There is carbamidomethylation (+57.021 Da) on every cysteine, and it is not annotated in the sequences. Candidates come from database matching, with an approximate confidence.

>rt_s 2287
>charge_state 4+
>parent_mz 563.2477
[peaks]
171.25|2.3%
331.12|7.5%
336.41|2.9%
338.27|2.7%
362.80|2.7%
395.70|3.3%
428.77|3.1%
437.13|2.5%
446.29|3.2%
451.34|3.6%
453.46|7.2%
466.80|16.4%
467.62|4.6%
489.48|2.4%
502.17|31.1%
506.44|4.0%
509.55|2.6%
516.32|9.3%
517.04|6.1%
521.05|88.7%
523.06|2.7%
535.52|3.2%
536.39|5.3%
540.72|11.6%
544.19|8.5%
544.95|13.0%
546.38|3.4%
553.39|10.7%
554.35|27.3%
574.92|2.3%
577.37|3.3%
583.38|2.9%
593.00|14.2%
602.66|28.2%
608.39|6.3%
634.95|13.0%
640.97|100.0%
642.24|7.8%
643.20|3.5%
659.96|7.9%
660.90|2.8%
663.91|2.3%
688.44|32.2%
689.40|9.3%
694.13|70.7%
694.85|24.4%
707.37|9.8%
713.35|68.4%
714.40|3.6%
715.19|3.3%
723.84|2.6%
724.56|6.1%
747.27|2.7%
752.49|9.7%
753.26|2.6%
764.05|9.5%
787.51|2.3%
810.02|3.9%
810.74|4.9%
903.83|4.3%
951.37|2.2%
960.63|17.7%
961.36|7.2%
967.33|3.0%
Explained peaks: 338.27 y2, 451.34 y3, 466.80 y7++, 593.00 y9++, 723.84 y11++, 752.49 y12++, 502.17 y12+++, 810.02 y13++, 960.63 y16++, 640.97 y16+++, 694.13 y17+++, 713.35 y18+++, 171.25 b2, 331.12 b3, 446.29 b4, 747.27 b7, 967.33 b9, 659.96 b12++, 764.05 b14++, 546.38 y4-H2O, 602.66 b11++ or y15+++, 634.95 y16-H2O+++ or y16-NH3+++
Assignment: LGCN(deam)GEDGYVHDAHCLIYR
How sure: 95%
Modified residues: deamidation on N4
Chemical formula: C95H140N28O32S2
Calculated monoisotopic mass: 2248.9630 Da
Neutral mass: 2248.962 Da

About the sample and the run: Material from Verticillium longisporum was analysed. The sample: strain: Vl43; material: culture supernatant (exoproteome); medium: simulated xylem medium; time: 4 days in test medium after 4 days pre-culture. Proteins were subjected to digestion with trypsin. Acquisition: CID on LTQ Orbitrap Velos. MS2 resolution: low (0.5 m/z tolerance).